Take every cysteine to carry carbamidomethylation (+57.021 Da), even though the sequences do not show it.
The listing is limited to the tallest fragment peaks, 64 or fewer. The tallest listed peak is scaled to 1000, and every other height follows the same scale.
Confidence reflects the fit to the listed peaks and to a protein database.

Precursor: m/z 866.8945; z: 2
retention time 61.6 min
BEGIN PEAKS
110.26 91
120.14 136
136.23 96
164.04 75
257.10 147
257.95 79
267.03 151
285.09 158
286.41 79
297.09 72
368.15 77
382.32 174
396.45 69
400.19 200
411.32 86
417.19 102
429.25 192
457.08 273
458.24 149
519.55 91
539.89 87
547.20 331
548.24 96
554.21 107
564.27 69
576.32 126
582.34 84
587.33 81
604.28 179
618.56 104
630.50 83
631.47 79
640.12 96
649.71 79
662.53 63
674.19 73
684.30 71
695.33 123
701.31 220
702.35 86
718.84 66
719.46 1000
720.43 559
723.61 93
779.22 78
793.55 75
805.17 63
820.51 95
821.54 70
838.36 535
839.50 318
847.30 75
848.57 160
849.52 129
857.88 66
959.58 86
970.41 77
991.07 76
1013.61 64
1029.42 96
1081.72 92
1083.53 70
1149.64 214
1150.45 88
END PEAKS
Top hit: FFTTSPEGFTGADEAR, fairly confident
Theoretical neutral mass: 1731.7740 Da
Precursor mass error: +0.2 ppm
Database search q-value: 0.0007
Precursor neutral mass: 1731.774 Da
Fragment matches:
368.15,a3
396.45,b3
618.56,y6
719.46,y7
720.43,y7 13C
848.57,y8-H2O
1149.64,y11
1150.45,y11 13C

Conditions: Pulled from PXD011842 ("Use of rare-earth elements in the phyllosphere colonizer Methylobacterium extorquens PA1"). Organism: Methylorubrum extorquens PA1. Sample details: strain: PA1; material: bacterial cells. Proteins were proteolysed with trypsin. MS2 spectra: HCD, acquired on Orbitrap Fusion. Low-resolution MS/MS; allow 0.5 m/z on fragment masses.